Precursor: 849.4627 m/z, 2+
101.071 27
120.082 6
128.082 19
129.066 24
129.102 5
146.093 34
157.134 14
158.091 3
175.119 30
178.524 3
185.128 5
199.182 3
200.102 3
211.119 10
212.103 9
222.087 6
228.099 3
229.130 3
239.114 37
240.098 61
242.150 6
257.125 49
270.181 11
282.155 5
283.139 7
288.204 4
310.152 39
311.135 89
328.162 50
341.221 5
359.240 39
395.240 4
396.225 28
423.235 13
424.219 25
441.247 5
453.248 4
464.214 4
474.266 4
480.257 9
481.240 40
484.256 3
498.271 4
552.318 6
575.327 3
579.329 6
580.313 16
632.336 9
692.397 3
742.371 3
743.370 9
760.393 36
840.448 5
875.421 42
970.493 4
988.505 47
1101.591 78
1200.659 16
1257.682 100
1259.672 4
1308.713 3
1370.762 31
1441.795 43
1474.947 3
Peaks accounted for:
| m/z | ion |
|---|---|
| 175.119 | y1 +R |
| 288.204 | y2 +L |
| 359.240 | y3 +A |
| 474.266 | y4 +D |
| 632.336 | y6 +GT |
| 760.393 | y7 +Q |
| 875.421 | y8 +D |
| 988.505 | y9 +I |
| 1101.591 | y10 +L |
| 1200.659 | y11 +V |
| 1257.682 | y12 +G |
| 1370.762 | y13 +I |
| 1441.795 | y14 +A |
| 257.125 | b2 +QQ |
| 328.162 | b3 +A |
| 441.247 | b4 +I |
| 498.271 | b5 +G |
| 158.091 | y1-NH3 |
| 743.370 | y7-NH3 |
| 970.493 | y9-H2O |
| 239.114 | b2-H2O |
| 240.098 | b2-NH3 |
| 310.152 | b3-H2O |
| 311.135 | b3-NH3 |
| 423.235 | b4-H2O |
| 424.219 | b4-NH3 |
| 480.257 | b5-H2O |
| 481.240 | b5-NH3 |
| 579.329 | b6-H2O |
| 580.313 | b6-NH3 |
| 101.071 | a1 |
| 229.130 | a2 |
| 157.134 | AI-CO internal |
| 185.128 | AI internal |
| 200.102 | QA internal |
| 242.150 | AIG internal |
| 270.181 | IGV internal |
| 341.221 | AIGV internal |
Peptide: QQAIGVLIDQGTDALR, near certain
PTMs: none; Calculated mass: 1696.9108 Da; Share of listed intensity explained: 83%; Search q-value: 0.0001; Measured neutral mass: 1696.911 Da

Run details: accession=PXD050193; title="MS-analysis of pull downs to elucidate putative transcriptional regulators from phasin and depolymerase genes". The sample comes from Cupriavidus necator H16. Conditions of this sample: strain: Re2058/pCB113 (derived from H16); material: promoter pull-down eluate from crude protein extract; medium: mineral salts medium with canola oil and urea; treatment: promoter DNA pull-down. The peptides result from digestion with trypsin. The mass spectrometer used for acquisition was Q Exactive HF. These are deconvoluted peaks, so an ion of higher charge, the precursor included, can appear at its 1+ m/z.